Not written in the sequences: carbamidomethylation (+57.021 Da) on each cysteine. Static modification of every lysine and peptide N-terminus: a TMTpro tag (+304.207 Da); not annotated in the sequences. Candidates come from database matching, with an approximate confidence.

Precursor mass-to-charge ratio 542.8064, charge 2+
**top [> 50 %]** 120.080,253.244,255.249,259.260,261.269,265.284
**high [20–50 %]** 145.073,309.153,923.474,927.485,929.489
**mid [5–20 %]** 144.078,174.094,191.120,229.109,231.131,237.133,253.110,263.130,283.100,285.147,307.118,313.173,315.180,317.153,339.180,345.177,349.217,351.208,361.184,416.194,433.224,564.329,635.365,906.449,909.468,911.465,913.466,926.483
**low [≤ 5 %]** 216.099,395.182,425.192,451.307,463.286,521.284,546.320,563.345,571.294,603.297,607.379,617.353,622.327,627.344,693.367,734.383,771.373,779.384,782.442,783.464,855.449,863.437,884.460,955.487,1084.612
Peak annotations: immonium F = 120.080, y3-NH3 = 433.224, b2 = 463.286, y4 = 521.284, b3-H2O = 546.320, b3 = 564.329, b4-H2O = 617.353, y5 = 622.327, b4 = 635.365, y6 = 693.367, b5 = 782.442, prec = 1084.612
Match: SATAFQR, probability 70%
Observed mass: 1083.598 Da

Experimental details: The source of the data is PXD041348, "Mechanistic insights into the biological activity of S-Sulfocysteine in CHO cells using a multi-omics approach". This one is from Cricetulus griseus. Experimental condition: run type: fraction series; strain: CHO-K1 GS; material: cells; extract: tryptic peptides, high pH reversed-phase fraction; fraction: fraction 3. Digestion protease: trypsin. Acquisition was done on timsTOF Pro.